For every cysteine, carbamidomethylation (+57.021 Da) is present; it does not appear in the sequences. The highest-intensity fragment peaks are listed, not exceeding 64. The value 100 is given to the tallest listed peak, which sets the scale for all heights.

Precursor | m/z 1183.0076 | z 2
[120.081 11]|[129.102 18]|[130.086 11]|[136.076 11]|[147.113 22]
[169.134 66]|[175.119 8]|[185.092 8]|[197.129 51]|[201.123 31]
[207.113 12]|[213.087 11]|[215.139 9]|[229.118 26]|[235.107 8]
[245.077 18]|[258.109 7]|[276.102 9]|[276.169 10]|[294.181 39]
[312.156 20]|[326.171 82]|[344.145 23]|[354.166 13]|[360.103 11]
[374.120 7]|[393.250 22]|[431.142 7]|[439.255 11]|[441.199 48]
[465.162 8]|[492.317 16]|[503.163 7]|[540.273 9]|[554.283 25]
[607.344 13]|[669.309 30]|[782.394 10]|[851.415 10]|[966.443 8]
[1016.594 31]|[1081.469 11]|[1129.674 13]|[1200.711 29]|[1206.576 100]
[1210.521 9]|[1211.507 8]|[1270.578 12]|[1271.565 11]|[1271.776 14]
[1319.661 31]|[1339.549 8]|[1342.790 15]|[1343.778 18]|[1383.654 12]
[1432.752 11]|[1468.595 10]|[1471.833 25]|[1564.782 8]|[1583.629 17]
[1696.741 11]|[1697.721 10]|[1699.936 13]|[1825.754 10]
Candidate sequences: {"DLDPVEIDEEEDDEDDVVFK": "99%"}
Mods: none
Molecular formula: C100H149N21O45
Calculated monoisotopic mass: 2364.0016 Da
Precursor mass error: -0.4 ppm
Matched intensity: 49%
Cleavages seen: 17 of 19
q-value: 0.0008
Assignments:
147.113	y1
294.181	y2
393.250	y3
492.317	y4
607.344	y5
851.415	y7
966.443	y8
1081.469	y9
1210.521	y10
1339.549	y11
1468.595	y12
1583.629	y13
1825.754	y15
229.118	b2
344.145	b3
441.199	b4
540.273	b5
669.309	b6
782.394	b7
129.102	y1-H2O
130.086	y1-NH3
276.169	y2-H2O
201.123	a2
312.156	internal DPV
326.171	internal LDP
360.103	internal EDD
374.120	internal DEE
439.255	internal PVEI
503.163	internal DEEE
554.283	internal PVEID
120.081	imm(F)

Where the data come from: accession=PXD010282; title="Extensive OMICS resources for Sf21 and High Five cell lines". The study covers Spodoptera frugiperda and Trichoplusia ni. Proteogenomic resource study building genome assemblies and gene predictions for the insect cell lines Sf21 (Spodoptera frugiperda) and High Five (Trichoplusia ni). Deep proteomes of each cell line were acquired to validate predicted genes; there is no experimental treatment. Recorded for this sample: strain: Sf21; material: cells; extract: tryptic peptides, high pH reversed-phase prefractionated; method: MaxQuant Andromeda peak list, HCD FTMS. Proteins were subjected to digestion with trypsin. Where isotope peaks gave a fragment's charge, it was converted to its singly charged m/z.